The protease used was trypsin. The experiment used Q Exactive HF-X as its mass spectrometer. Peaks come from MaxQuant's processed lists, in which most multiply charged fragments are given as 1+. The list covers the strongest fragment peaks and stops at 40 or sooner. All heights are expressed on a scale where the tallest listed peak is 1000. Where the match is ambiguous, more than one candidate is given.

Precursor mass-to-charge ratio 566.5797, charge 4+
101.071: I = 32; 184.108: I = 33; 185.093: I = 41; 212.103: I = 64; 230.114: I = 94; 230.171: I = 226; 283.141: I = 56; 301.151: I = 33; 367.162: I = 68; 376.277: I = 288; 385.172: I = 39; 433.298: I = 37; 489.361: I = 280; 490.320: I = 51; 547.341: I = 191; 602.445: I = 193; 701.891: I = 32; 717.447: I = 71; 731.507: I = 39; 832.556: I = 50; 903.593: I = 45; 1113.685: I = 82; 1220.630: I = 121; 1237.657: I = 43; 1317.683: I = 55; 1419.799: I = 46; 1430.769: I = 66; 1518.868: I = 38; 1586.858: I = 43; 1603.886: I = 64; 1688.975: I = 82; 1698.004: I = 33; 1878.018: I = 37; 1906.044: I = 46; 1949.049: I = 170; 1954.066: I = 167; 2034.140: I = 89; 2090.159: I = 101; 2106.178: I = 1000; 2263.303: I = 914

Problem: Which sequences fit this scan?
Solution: (+229.16)-C(+57.02)SSC(+57.02)K(+229.16)RPIVGLGGGK(+229.16), 0.99

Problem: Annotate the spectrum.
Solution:
* 230.171 = tag ion
* 376.277 = y1
* 433.298 = y2
* 490.320 = y3
* 547.341 = y4
* 717.447 = y6
* 1220.630 = b6-NH3
* 1237.657 = b6
* 1317.683 = b7-NH3
* 1430.769 = b8-NH3
* 1586.858 = b10-NH3
* 1603.886 = b10
* 2263.303 = precursor

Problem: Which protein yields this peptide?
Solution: Four and a half LIM domains protein 3 (FHL3, Q13643), residues 221 to 235.

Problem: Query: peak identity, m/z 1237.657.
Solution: The peak at m/z 1237.657 is b6: the first 6 residues (CSSCKR), charge 1+.